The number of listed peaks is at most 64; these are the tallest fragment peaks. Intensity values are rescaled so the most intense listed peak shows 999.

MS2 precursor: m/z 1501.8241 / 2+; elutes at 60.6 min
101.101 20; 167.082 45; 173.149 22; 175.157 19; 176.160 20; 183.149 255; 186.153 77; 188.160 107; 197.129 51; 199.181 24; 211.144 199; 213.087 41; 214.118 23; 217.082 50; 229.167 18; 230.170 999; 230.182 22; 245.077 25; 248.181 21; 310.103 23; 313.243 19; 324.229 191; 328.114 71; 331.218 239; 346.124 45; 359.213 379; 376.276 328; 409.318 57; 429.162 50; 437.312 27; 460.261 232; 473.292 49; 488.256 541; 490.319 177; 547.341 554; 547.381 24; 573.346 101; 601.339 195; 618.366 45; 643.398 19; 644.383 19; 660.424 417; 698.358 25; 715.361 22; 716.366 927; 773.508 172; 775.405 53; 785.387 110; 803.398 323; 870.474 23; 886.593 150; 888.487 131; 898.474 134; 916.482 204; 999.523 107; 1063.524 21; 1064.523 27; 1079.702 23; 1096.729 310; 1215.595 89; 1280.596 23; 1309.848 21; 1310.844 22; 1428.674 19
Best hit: [TMT6plex]-EELDSLM[Oxidation]TDETIANVPILILGNK[TMT6plex] (0.99)
Modifications: a TMT 6/10/11-plex tag on the N-terminus, oxidation on M7 and a TMT 6/10/11-plex tag on K23
Elemental formula: C126[13C]8H226N28[15N]2O44S
Calculated monoisotopic mass: 3001.6299 Da
Explained intensity: 91%
Cleavages seen: 15 of 22
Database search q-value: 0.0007
Protein: Small COPII coat GTPase SAR1B (Sar1b, Q9CQC9)
Residues: 113-135
Neutral mass: 3001.634 Da
Annotation:
- 230.17: whole tag
- 716.37: b4
- 547.34: y3
- 488.26: b2
- 660.42: y4
- 359.21: b1
- 376.28: y1
- 803.40: b5
- 1096.73: y8
- 183.15: internal PI-CO
- 331.22: a1
- 460.26: a2
- 916.48: b6
- 211.14: internal PI
- 601.34: b3
- 324.23: internal PIL
- 490.32: y2
- 773.51: y5
- 886.59: y6
- 898.47: b6-H2O
- 888.49: a6
- 785.39: b5-H2O
- 999.52: b7-CH4SO
- 573.35: a3
- 1215.60: b9-CH4SO
- 328.11: internal TDE-H2O
- 775.41: a5
- 197.13: internal VP
- 217.08: internal TD
- 473.29: y2-NH3
- 346.12: internal TDE
- 437.31: internal PILI
- 1064.52: b7 M+1
- 698.36: b4-H2O
- 245.08: internal DE
- 214.12: internal NV
- 1079.70: y8-NH3
- 1310.84: y10 M+1
- 1063.52: b7
- 1309.85: y10
- 643.40: y4-NH3

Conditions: Origin (species): Mus musculus. Sample details: strain: C57BL/6 background; material: tibialis anterior muscle; health: mixed: healthy and Duchenne muscular dystrophy models; time: 80 weeks of age; multiplexed genotypes: wild type, mdx, mdx52 (3 mice each); fraction: IEF fraction 07. Protease for the digest: trypsin. Instrument = Q Exactive; fragmentation = HCD.